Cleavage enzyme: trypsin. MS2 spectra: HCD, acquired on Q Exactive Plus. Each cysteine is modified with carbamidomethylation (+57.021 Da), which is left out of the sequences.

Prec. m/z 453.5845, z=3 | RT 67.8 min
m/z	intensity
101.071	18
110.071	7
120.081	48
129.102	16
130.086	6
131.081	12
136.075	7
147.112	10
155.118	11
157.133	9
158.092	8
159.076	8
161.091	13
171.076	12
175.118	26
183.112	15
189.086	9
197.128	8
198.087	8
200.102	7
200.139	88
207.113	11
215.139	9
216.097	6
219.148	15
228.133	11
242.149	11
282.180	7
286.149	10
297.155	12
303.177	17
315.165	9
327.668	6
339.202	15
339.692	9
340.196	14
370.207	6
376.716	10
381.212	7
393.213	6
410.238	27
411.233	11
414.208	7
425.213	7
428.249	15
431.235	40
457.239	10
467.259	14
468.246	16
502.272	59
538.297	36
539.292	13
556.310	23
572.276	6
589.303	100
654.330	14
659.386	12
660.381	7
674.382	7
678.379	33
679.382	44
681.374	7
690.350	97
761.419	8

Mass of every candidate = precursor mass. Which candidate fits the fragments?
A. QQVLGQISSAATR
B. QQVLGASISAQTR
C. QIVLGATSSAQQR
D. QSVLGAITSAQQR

The answer is D, QSVLGAITSAQQR. Compare the matched b and y ions: 2 for A, 2 for B, 6 for C and 10 for D.

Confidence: firm, 99%
Fragment annotation: 101.071 -> a1; 131.081 -> internal SA-CO; 158.092 -> y1-NH3; 159.076 -> internal SA; 161.091 -> internal TS-CO; 171.076 -> internal TS-H2O; 175.118 -> y1; 189.086 -> internal TS; 197.128 -> internal IT-H2O; 198.087 -> b2-H2O; 200.102 -> internal AQ; 215.139 -> internal IT; 216.097 -> b2; 242.149 -> internal LGA; 286.149 -> y2-NH3; 297.155 -> b3-H2O; 303.177 -> y2; 315.165 -> b3; 393.213 -> y7-H2O(2+); 410.238 -> b4-H2O; 414.208 -> y3-NH3; 428.249 -> b4; 431.235 -> y3; 467.259 -> b5-H2O; 468.246 -> b5-NH3; 502.272 -> y4; 538.297 -> b6-H2O; 556.310 -> b6; 572.276 -> y5-NH3; 589.303 -> y5; 690.350 -> y6